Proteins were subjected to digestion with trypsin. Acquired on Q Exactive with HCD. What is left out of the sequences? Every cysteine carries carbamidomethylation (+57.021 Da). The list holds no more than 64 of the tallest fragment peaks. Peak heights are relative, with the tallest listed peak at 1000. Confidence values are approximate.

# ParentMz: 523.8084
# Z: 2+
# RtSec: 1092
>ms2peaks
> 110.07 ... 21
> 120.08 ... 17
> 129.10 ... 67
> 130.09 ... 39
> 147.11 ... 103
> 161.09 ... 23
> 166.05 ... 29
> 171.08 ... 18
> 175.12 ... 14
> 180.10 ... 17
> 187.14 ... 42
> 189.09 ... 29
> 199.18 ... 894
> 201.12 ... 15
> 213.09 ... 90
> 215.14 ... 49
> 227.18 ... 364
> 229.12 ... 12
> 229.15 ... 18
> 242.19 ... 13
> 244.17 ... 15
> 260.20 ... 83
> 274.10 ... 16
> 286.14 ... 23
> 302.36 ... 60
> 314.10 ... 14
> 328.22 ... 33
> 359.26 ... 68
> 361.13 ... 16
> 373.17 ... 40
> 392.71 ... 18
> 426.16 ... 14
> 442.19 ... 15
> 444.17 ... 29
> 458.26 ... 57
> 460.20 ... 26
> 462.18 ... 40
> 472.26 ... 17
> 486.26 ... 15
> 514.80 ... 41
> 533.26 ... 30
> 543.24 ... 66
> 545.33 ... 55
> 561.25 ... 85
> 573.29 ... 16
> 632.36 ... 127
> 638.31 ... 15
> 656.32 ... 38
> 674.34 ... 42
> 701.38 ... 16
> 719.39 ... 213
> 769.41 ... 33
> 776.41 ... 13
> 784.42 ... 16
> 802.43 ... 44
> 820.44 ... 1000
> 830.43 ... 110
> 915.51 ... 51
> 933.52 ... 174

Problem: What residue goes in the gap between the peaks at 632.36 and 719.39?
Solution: The residue matching the gap of 87.03 is serine (S), residue mass 87.03.

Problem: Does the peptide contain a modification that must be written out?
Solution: Yes. On the peptide: deamidation on Q7.

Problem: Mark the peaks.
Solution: 147.11 y1, 260.20 y2, 359.26 y3, 545.33 y5, 632.36 y6, 719.39 y7, 820.44 y8, 933.52 y9, 227.18 b2, 328.22 b3, 129.10 y1-H2O, 130.09 y1-NH3, 242.19 y2-H2O, 701.38 y7-H2O, 802.43 y8-H2O, 915.51 y9-H2O, 458.26 y9-H2O^2, 769.41 b8-H2O, 199.18 a2, 514.80 prec-H2O^2, 161.09 TS-CO internal, 171.08 TS-H2O internal, 187.14 LT-CO internal, 189.09 TS internal, 201.12 Q[+0.9840]V-CO internal, 215.14 LT internal, 229.12 Q[+0.9840]V internal, 274.10 SGQ[+0.9840] internal, 286.14 GQ[+0.9840]V internal, 361.13 SSGQ[+0.9840] internal, 373.17 SGQ[+0.9840]V internal

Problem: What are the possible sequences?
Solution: ILTSSGQ[+0.9840]VIK
Confidence in the match: 95%

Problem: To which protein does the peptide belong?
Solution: IcmG protein (icmG, Q6QG00), residues 254 to 263 (shared; other genes: 3).